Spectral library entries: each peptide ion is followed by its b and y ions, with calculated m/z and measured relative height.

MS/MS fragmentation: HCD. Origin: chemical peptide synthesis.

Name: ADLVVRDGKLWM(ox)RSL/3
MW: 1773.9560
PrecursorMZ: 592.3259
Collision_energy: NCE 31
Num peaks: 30
132.102 7 y1
187.071 41 b2
219.134 1 y2
300.155 65 b3
354.679 11 y5 2+
375.235 10 y3
399.224 18 b4
411.221 20 y6 2+
475.268 4 y7 2+
477.772 6 b9 2+
498.292 4 b5
503.779 55 y8 2+
522.270 37 y4
534.314 49 b10 2+
561.292 4 y9 2+
627.354 6 b11 2+
639.343 15 y10 2+
654.393 4 b6
688.877 89 y11 2+
708.350 85 y5
738.411 100 y12 2+
769.420 48 b7
794.953 75 y13 2+
821.434 39 y6
822.438 15 b14 2+
826.442 10 b8
852.467 41 y14 2+
954.537 31 b9
1006.550 3 y8
1067.621 4 b10

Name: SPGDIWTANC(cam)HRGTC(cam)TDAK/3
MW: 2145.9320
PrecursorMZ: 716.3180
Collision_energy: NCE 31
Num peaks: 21
147.113 14 y1
185.092 22 b2
218.150 34 y2
242.114 12 b3
357.140 42 b4
434.225 2 y4
470.225 17 b5
603.261 2 y10 2+
656.304 2 b6
660.283 9 y11 2+
695.801 17 y12 2+
746.325 50 y13 2+
752.324 5 y7
839.365 100 y14 2+
895.907 32 y15 2+
907.888 2 b16 2+
908.425 3 y8
953.420 14 y16 2+
965.402 15 b17 2+
981.931 43 y17 2+
1030.457 3 y18 2+

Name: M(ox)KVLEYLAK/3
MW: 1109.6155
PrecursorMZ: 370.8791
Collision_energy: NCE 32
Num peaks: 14
147.113 89 y1
166.121 3 y3 2+
218.150 100 y2
247.652 5 y4 2+
276.138 22 b2
312.174 5 y5 2+
331.234 52 y3
375.206 45 b3
488.290 16 b4
494.297 37 y4
617.333 7 b5
623.340 10 y5
736.424 3 y6
780.396 2 b6

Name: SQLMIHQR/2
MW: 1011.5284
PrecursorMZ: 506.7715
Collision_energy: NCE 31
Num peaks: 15
175.119 9 y1
216.098 88 b2
277.164 5 y4 2+
303.178 17 y2
329.182 36 b3
342.684 7 y5 2+
399.226 24 y6 2+
440.236 43 y3
460.222 8 b4
463.255 3 y7 2+
553.320 50 y4
573.307 2 b5
684.361 83 y5
710.365 2 b6
797.445 100 y6

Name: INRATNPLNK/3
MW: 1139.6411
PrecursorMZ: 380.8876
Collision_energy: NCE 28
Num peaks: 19
147.113 13 y1
192.621 4 b3 2+
228.134 6 b2
236.150 54 y4 2+
261.156 47 y2
278.664 3 b5 2+
293.171 1 y5 2+
335.685 6 b6 2+
374.240 19 y3
384.235 9 b3
455.272 8 b4
457.264 10 y8 2+
471.293 90 y4
514.286 100 y9 2+
556.320 30 b5
585.336 6 y5
670.363 37 b6
686.383 2 y6
767.416 14 b7

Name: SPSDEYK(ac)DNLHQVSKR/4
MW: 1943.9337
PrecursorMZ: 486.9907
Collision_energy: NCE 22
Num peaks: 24
185.092 13 b2
327.858 4 y8 3+
366.200 3 y9 3+
377.720 9 y6 2+
387.151 4 b4
390.246 2 y3
422.902 12 y10 3+
425.185 7 b7 2+
434.262 6 y7 2+
477.256 15 y11 3+
489.314 2 y4
491.283 18 y8 2+
516.194 18 b5
520.271 3 y12 3+
548.797 100 y9 2+
558.613 7 y13 3+
587.624 44 y14 3+
617.373 2 y5
619.974 9 y15 3+
633.849 35 y10 2+
679.257 8 b6
715.381 9 y11 2+
779.902 6 y12 2+
849.362 1 b7

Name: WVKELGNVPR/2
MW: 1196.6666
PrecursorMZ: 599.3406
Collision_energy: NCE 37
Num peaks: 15
175.119 15 y1
272.172 22 y2
286.155 10 b2
371.240 8 y3
414.250 2 b3
456.767 31 y8 2+
485.283 8 y4
506.301 4 y9 2+
542.305 50 y5
543.293 16 b4
655.389 77 y6
784.431 99 y7
912.526 100 y8
1011.595 16 y9
1023.562 1 b9

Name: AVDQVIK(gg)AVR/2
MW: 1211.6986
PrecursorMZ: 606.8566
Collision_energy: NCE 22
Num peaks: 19
171.113 17 b2
175.119 37 y1
274.187 17 y2
286.140 12 b3
345.224 28 y3
414.198 22 b4
464.290 13 y7 2+
513.267 43 b5
521.804 78 y8 2+
571.338 6 y9 2+
587.362 47 y4
626.351 17 b6
700.446 100 y5
799.515 38 y6
868.489 19 b7
927.573 13 y7
939.526 13 b8
1038.594 29 b9
1042.600 41 y8

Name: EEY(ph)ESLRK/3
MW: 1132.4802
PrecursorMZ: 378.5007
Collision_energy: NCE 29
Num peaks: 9
147.113 30 y1
208.653 14 y3 2+
252.169 53 y4 2+
303.214 54 y2
316.690 4 y5 2+
416.298 37 y3
438.205 79 y6 2+
503.330 100 y4
632.373 27 y5

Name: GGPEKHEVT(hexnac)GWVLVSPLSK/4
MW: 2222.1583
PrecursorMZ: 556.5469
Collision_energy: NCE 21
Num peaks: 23
147.113 1 y1
222.644 6 y4 2+
234.145 2 y2
266.160 14 y5 2+
315.695 13 y6 2+
372.237 16 y7 2+
421.771 6 y8 2+
444.282 31 y4
494.240 7 b12 3+
531.314 77 y5
531.935 11 b13 3+
564.958 4 b14 3+
593.969 8 b15 3+
626.320 8 b16 3+
630.382 100 y6
691.323 10 b11 2+
740.857 80 b12 2+
743.466 61 y7
797.399 40 b13 2+
834.410 2 b8
842.535 13 y8
846.933 5 b14 2+
1085.635 2 y10

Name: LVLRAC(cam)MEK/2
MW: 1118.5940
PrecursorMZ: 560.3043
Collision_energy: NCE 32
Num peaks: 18
147.113 73 y1
213.160 36 b2
276.155 22 y2
357.210 14 b6 2+
407.196 11 y3
454.228 14 y7 2+
482.345 8 b4
487.252 3 b8 2+
503.762 21 y8 2+
553.382 6 b5
567.227 6 y4
638.264 10 y5
713.413 37 b6
794.365 7 y6
844.453 52 b7
907.449 57 y7
973.496 100 b8
1006.517 12 y8

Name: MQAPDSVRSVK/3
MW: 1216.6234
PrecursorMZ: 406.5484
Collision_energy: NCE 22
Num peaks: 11
147.113 2 y1
260.106 17 b2
331.143 5 b3
338.211 7 y6 2+
395.725 1 y7 2+
444.251 31 y8 2+
479.769 100 y9 2+
543.799 27 y10 2+
675.415 2 y6
790.442 2 y7
887.495 4 y8

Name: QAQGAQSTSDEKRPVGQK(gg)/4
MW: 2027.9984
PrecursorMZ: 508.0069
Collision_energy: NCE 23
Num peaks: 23
200.103 7 b2
309.523 2 y7 3+
328.162 3 b3
385.183 6 b4
419.890 4 y10 3+
453.572 10 y11 3+
456.220 15 b5
463.780 5 y7 2+
482.583 21 y12 3+
525.269 24 y13 3+
528.301 6 y8 2+
548.948 7 y14 3+
567.955 65 y15 3+
584.279 6 b6
585.815 11 y9 2+
610.642 19 y16 3+
629.331 62 y10 2+
634.321 8 y17 3+
679.855 39 y11 2+
723.371 100 y12 2+
787.400 12 y13 2+
822.919 1 y14 2+
851.429 3 y15 2+

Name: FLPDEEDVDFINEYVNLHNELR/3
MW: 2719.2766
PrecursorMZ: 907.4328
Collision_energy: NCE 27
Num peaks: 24
175.119 12 y1
261.160 33 b2
288.203 17 y2
417.246 4 y3
448.241 8 y7 2+
497.775 8 y8 2+
531.289 21 y4
579.307 8 y9 2+
668.347 33 y5
700.849 21 y11 2+
757.392 12 y12 2+
781.432 12 y6
830.926 17 y13 2+
888.439 42 y14 2+
895.474 37 y7
937.973 21 y15 2+
994.543 17 y8
995.487 25 y16 2+
1060.008 21 y17 2+
1124.529 29 y18 2+
1157.606 21 y9
1182.043 29 y19 2+
1230.569 100 y20 2+
1400.692 25 y11